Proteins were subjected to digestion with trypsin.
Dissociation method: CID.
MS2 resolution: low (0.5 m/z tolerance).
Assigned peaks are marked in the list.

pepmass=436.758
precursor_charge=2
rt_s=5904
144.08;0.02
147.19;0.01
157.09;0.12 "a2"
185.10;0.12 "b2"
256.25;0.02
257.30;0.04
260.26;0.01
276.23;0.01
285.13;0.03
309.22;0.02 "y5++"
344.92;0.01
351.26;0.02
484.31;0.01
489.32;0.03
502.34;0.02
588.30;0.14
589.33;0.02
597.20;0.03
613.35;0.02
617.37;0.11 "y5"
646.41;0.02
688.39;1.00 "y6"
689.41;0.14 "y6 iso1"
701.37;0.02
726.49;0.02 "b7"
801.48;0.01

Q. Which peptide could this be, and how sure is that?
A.
* ALADLLEK (confidence 99%)

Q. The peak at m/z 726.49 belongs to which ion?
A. The ion b7 accounts for m/z 726.49: the first 7 residues (ALADLLE), charge 1+.

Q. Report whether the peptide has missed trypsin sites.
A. No missed cleavages.

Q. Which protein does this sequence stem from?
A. Putative phosphodiesterase (glpQ, Q6MN75, Bdellovibrio bacteriovorus), residues 108 to 115.